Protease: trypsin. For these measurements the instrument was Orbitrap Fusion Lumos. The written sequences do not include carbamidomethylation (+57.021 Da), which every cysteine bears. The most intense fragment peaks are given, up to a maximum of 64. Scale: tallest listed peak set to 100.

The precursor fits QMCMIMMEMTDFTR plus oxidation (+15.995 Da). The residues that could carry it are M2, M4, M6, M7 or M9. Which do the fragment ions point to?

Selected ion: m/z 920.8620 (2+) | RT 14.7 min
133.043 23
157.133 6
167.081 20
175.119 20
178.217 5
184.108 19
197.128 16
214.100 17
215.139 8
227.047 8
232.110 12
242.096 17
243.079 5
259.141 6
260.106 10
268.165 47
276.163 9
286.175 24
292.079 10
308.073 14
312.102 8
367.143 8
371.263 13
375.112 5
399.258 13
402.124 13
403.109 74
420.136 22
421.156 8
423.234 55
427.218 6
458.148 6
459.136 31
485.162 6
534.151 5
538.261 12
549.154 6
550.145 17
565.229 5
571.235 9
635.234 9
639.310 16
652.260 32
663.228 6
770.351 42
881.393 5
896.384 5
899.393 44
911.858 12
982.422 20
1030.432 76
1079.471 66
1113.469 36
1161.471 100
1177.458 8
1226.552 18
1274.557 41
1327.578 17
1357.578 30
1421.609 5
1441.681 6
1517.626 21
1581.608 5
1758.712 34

M4 bears the modification, and the peptide is QMCM[+15.9949]IMMEMTDFTR. What is seen for b2 at 260.106, b3 at 420.136 and y12 at 1581.608 fits M4 and does not fit M2. Compatible with y9 at 1161.471 and y10 at 1274.557: M4. Not compatible: M6. The modification must be on M4, not on M7, to fit y8 at 1030.432, y9 at 1161.471 and y10 at 1274.557.

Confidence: very high, 99%
Marked peaks:
y1 175.119
y2 276.163
y3 423.234
y4 538.261
y5 639.310
y6 770.351
y7 899.393
y8 1030.432
y9 1161.471
y10 1274.557
y12 1581.608
b2 260.106
b3 420.136
y2-NH3 259.141
y12-CH4SO 1517.626
b2-H2O 242.096
b2-NH3 243.079
b3-H2O 402.124
b3-NH3 403.109
b4-H2O 549.154
b4-NH3 550.145
b5-NH3 663.228
a2 232.110
prec-H2O²⁺ 911.858
internal MC 292.079
internal CM[+15.9949] 308.073
internal CM[+15.9949]I 421.156
immonium C(cam) 133.043